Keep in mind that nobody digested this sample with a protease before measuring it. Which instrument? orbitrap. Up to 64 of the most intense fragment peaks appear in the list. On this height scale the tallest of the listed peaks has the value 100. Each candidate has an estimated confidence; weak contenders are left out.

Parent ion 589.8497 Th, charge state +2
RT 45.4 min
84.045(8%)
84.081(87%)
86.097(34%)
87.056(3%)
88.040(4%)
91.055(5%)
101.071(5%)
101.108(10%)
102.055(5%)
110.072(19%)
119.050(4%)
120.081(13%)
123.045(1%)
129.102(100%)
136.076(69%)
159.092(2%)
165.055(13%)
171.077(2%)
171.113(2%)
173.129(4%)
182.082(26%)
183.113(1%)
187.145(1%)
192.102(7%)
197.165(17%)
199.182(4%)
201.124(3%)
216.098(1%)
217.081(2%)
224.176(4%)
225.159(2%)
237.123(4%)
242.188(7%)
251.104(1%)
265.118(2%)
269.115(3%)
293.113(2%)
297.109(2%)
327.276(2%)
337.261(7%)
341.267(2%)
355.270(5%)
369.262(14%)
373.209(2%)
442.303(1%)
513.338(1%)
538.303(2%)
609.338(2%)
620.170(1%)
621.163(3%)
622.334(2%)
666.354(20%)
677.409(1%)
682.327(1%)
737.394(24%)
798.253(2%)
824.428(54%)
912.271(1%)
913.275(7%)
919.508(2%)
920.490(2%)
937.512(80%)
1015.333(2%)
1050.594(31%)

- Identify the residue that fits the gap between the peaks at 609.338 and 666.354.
  The gap amounts to 57.016; the matching residue is glycine (G) at residue mass 57.021.

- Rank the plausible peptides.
  KLLSAGATRVY
Confidence: 0.99

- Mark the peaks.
  84.081 is Imm-K-NH3, 86.097 is Imm-L/I, 101.108 is a(1), 136.076 is Imm-Y, 173.129 is int(LS-CO), 182.082 is y(1), 183.113 is int(LS-H2O), 201.124 is int(LS), 216.098 is int(SAG), 224.176 is b(2)-H2O, 225.159 is b(2)-NH3, 242.188 is b(2), 327.276 is a(3), 337.261 is b(3)-H2O, 355.270 is b(3), 442.303 is b(4), 513.338 is b(5), 538.303 is y(4), 609.338 is y(5), 666.354 is y(6), 737.394 is y(7), 824.428 is y(8), 919.508 is y(9)-H2O, 920.490 is y(9)-NH3, 937.512 is y(9), 1050.594 is y(10)